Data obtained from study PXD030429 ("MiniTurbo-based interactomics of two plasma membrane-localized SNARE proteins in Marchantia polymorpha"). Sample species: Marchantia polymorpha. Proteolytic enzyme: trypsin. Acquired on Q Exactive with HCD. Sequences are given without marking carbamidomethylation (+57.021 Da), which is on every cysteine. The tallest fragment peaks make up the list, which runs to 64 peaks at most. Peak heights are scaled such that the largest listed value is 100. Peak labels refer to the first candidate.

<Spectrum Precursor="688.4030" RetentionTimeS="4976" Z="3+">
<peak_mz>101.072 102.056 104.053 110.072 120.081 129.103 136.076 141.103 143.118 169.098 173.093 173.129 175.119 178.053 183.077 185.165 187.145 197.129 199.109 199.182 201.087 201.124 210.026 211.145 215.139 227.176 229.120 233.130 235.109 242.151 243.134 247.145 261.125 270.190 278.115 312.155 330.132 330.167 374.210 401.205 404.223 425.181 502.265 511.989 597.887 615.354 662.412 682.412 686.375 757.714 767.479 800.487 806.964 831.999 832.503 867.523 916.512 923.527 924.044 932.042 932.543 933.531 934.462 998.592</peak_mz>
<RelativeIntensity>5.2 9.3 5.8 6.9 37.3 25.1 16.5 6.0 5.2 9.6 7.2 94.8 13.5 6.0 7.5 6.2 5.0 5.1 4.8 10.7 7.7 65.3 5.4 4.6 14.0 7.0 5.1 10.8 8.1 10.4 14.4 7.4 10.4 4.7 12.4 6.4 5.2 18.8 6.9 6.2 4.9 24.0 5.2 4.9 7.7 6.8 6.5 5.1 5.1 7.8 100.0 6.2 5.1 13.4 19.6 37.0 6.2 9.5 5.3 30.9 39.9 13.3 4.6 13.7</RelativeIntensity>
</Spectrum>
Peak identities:
* 175.119 = y1 +R
* 597.887 = y10^2
* 662.412 = y11^2 +E
* 767.479 = y13^2 +PL
* 831.999 = y14^2 +E
* 867.523 = y15^2 +A
* 932.042 = y16^2 +E
* 201.124 = b2 +SL
* 330.167 = b3 +E
* 401.205 = b4 +A
* 923.527 = y16-NH3^2
* 312.155 = b3-H2O
* 173.129 = a2
* 173.093 = int. EA-CO
* 183.077 = int. EA-H2O
* 199.182 = int. LI-CO
* 201.087 = int. EA
* 211.145 = int. PL
* 215.139 = int. LE-CO
* 227.176 = int. LI
* 243.134 = int. LE
* 330.132 = int. EAE
* 102.056 = Imm-E
* 832.503 = y14^2 iso1
* 932.543 = y16^2 iso1
Potential peptides:
  SLEAEPLELEGLIRKPLR | good, 90%
Formula: C92H159N25O28 | Theoretical neutral mass: 2062.1786 Da | Mass error: +4.1 ppm | Share of listed intensity explained: 62% | Bond coverage: 7 of 17 | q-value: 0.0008 | Protein match: S1 motif domain-containing protein (AXG93_4080s1040, A0A176VUZ3) | Residues: 213-230 | Taxon: Marchantia polymorpha | Precursor neutral mass: 2062.187 Da | Order not fixed by the main ion series: S1-L2, P6-L7, L9-L17